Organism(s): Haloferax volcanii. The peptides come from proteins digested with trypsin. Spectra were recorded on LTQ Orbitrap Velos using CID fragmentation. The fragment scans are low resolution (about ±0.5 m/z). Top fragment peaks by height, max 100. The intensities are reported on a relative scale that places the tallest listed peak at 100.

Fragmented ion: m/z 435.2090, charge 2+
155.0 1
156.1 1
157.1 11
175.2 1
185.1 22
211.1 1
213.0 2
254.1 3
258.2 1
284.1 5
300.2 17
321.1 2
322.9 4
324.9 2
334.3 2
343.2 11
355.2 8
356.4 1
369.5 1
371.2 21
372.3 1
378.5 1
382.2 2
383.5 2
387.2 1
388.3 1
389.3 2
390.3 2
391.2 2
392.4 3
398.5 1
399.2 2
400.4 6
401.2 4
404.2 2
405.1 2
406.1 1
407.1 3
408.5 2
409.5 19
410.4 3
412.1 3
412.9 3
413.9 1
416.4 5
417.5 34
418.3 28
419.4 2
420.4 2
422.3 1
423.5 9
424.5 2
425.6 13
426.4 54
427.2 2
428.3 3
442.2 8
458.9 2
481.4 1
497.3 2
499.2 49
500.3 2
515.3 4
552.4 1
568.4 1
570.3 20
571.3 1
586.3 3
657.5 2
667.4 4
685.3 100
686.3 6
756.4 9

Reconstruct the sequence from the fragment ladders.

The precursor m/z of 435.2090 at charge 2+ translates to a neutral mass of 868.403 Da.

The y series is read from the C-terminus and starts from water plus a proton (19.018):
y? 284.1: +265.1 = a gap that may be H + K/Q (this step gives no order)
y? 355.2: +71.1 = A
y? 442.2: +87.0 = S
y? 499.2: +57.0 = G
y? 570.3: +71.1 = A
y? 685.3: +115.0 = D
y? 756.4: +71.1 = A
Taking the last y ion from MH+ leaves 113.0 = L/I

With a proton (1.007) as the starting point, the b ladder from the N-terminus reads:
b2 185.1: +184.1 = a gap that may be A + L/I, or P + S (this step gives no order)
b3 300.2: +115.1 = D
b4 371.2: +71.0 = A
b5 428.3: +57.1 = G
b6 515.3: +87.0 = S
b7 586.3: +71.0 = A
The gap from the last b ion to the whole peptide (MH+, less water) is 265.1, which corresponds to a gap that may be H + K/Q (this step gives no order)

So far the sequence reads LADAGSA{265.1}, with masses in place of the unread parts. Read L as L or I.

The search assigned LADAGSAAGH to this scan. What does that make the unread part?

Gap 265.1 -> AGH (265.117)
Whole peptide: calculated 868.404 Da, measured 868.403.

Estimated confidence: 99%
Peak labels: 685.3 = y8; 426.4 = parent-H2O++; 499.2 = y6; 185.1 = b2; 371.2 = b4; 570.3 = y7; 300.2 = b3; 343.2 = a4 or y8++; 157.1 = a2; 756.4 = y9; 355.2 = y4; 442.2 = y5; 284.1 = y3; 515.3 = b6; 586.3 = b7; 428.3 = b5; 500.3 = y6 isotope; 372.3 = b4 isotope; 571.3 = y7 isotope; 356.4 = y4 isotope